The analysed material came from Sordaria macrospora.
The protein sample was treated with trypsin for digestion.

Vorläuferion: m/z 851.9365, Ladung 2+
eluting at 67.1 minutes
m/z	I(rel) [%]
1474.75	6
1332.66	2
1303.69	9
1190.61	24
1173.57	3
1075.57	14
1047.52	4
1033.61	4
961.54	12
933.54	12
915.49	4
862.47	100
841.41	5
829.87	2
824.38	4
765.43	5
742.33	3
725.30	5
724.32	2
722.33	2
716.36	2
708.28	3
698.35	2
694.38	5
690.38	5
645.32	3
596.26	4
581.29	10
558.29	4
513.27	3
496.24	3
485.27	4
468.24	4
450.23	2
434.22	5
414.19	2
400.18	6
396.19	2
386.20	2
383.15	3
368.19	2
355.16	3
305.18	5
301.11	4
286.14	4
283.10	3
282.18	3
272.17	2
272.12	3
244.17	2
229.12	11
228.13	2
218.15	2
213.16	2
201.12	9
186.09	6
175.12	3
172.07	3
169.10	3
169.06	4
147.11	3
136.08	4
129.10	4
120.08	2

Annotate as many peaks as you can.
120.08: imm F
129.10: y1-H2O
147.11: y1
169.10: internal-PA
172.07: internal-GN
201.12: a2
218.15: y2
228.13: internal-NL
229.12: b2
282.18: internal-PAL
283.10: internal-EGN-H2O
286.14: b3
301.11: internal-EGN
305.18: y3
383.15: b4-NH3
400.18: b4
414.19: internal-EGNL
434.22: y4
485.27: a5
496.24: b5-NH3
513.27: b5
558.29: internal-PALFE
581.29: y5
645.32: internal-PALFES
694.38: y6
724.32: b7-H2O
725.30: b7-NH3
742.33: b7
824.38: b8-NH3
841.41: b8
862.47: y8
961.54: y9
1075.57: y10
1173.57: y11-NH3
1190.61: y11
1303.69: y12
1474.75: y14

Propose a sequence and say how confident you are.
VEGNLDNVPALFESAK, 99%

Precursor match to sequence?
theoretical_mz=851.9360; error=+0.6 ppm.